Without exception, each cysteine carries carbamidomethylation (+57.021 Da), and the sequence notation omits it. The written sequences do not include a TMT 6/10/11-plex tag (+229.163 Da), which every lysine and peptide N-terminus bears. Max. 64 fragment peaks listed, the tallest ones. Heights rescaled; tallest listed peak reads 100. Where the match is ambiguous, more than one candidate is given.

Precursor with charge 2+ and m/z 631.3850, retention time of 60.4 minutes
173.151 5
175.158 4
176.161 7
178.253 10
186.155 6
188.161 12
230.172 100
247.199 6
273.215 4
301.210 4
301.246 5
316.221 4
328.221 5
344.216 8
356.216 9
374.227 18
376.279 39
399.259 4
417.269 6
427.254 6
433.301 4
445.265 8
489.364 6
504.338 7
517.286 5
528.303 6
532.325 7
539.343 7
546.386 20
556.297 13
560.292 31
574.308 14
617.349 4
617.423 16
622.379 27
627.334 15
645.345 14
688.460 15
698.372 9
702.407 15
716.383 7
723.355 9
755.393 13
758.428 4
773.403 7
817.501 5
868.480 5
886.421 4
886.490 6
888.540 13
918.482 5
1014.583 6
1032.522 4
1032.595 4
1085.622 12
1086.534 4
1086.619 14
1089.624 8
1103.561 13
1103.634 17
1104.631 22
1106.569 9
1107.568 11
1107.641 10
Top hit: GSSPSIQK
Confidence in the match: toss-up
Measured neutral mass: 1260.755 Da
Marked peaks:
173.151 5 unassigned
175.158 4 unassigned
176.161 7 unassigned
178.253 10 unassigned
186.155 6 unassigned
188.161 12 unassigned
230.172 100 cleaved tag
247.199 6 unassigned
273.215 4 unassigned
301.210 4 unassigned
301.246 5 unassigned
316.221 4 unassigned
328.221 5 unassigned
344.216 8 y4-NH3++
356.216 9 b2-H2O
374.227 18 b2
376.279 39 y1
399.259 4 unassigned
417.269 6 unassigned
427.254 6 unassigned
433.301 4 unassigned
445.265 8 unassigned
489.364 6 unassigned
504.338 7 y2
517.286 5 unassigned
528.303 6 unassigned
532.325 7 unassigned
539.343 7 unassigned
546.386 20 unassigned
556.297 13 unassigned
560.292 31 unassigned
574.308 14 unassigned
617.349 4 a5
617.423 16 y3
622.379 27 p-H2O++
627.334 15 b5-H2O
645.345 14 b5
688.460 15 unassigned
698.372 9 unassigned
702.407 15 unassigned
716.383 7 unassigned
723.355 9 unassigned
755.393 13 unassigned
758.428 4 b6
773.403 7 unassigned
817.501 5 unassigned
868.480 5 b7-H2O
886.421 4 unassigned
886.490 6 b7
888.540 13 y6
918.482 5 unassigned
1014.583 6 unassigned
1032.522 4 unassigned
1032.595 4 unassigned
1085.622 12 unassigned
1086.534 4 unassigned
1086.619 14 unassigned
1089.624 8 unassigned
1103.561 13 unassigned
1103.634 17 unassigned
1104.631 22 unassigned
1106.569 9 unassigned
1107.568 11 unassigned
1107.641 10 unassigned

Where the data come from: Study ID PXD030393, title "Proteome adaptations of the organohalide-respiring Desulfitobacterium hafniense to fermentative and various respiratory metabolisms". The sample under study is from Desulfitobacterium hafniense DCB-2. Recorded for this sample: strain: DCB-2; material: cells; extract: OFF-Gel peptide fraction; fraction: 06. Proteolytic enzyme: trypsin. Spectra were acquired by HCD fragmentation; the instrument was Orbitrap Fusion Lumos.